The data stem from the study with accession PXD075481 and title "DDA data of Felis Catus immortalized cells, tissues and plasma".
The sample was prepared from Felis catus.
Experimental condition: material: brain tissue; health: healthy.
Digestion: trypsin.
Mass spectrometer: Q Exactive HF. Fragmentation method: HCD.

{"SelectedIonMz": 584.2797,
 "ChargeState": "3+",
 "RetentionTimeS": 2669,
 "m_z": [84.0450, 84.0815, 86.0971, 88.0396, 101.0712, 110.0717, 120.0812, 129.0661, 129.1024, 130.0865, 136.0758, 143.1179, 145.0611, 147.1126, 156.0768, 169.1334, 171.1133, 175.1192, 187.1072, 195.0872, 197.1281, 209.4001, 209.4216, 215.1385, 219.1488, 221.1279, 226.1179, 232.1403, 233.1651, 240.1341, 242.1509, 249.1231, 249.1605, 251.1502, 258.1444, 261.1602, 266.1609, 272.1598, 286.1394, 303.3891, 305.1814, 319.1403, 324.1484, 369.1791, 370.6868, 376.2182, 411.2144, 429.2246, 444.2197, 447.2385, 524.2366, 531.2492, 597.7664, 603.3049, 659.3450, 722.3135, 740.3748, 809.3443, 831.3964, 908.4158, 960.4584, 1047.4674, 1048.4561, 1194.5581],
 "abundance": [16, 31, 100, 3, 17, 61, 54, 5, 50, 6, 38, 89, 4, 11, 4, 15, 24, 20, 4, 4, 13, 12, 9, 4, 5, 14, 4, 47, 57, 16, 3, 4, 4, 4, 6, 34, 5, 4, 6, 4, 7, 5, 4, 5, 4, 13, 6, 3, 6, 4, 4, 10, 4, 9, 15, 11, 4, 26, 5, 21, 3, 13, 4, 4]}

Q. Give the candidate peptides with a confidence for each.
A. AVDGITFSEGDKSPDGR (0.99)

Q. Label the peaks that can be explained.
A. 84.0450 = imm E-H2O | 84.0815 = imm K-NH3 | 86.0971 = imm L/I | 88.0396 = imm D | 120.0812 = imm F | 143.1179 = a2 | 171.1133 = b2 | 175.1192 = y1 | 197.1281 = int. IT-H2O | 215.1385 = int. IT | 221.1279 = int. TF-CO | 232.1403 = y2 | 249.1231 = int. TF | 258.1444 = a3 | 272.1598 = int. GIT | 286.1394 = b3 | 444.2197 = y4 | 524.2366 = y10++ | 531.2492 = y5 | 597.7664 = y11++ | 659.3450 = y6 | 831.3964 = y8 | 1047.4674 = y10

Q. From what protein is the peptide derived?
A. Neural cell adhesion molecule 2 (NCAM2, A0ABI7WEP8), residues 350 to 366.

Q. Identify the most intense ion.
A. m/z 86.0971 is assigned as imm L/I, that is, the immonium ion of leucine or isoleucine.